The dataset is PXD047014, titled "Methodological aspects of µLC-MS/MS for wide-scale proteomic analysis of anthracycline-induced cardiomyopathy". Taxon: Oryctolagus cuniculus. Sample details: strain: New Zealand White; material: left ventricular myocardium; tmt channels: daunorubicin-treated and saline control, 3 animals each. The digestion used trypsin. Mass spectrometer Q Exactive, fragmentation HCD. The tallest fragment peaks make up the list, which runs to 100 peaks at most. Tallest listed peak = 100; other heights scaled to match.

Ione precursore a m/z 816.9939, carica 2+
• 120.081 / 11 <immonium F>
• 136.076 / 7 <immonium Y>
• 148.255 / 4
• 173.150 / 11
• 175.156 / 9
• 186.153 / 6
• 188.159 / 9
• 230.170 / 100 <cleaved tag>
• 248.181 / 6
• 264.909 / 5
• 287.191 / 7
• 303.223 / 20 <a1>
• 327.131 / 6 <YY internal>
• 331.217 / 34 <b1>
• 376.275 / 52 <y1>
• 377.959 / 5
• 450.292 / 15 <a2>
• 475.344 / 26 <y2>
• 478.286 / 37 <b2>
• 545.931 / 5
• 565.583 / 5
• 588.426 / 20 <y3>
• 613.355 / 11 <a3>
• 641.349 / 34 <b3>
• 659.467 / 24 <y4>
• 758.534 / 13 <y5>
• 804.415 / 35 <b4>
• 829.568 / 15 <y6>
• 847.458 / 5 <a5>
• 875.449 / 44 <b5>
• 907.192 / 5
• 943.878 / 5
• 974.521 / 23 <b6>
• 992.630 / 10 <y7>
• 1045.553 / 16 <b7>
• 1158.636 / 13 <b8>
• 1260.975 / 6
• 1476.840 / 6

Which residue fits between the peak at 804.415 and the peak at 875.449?
The spacing of 71.034 matches alanine (A), whose residue mass is 71.037.

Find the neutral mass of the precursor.
The expression (m/z − 1.00728) × 2 evaluates to 1631.973 Da.

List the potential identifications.
1. [TMT6plex]-TFYYAVALVK[TMT6plex] | near certain, 99%

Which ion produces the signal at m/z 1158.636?
That's b8 at m/z 1158.636, in other words the first 8 residues (TFYYAVAL), charge 1+.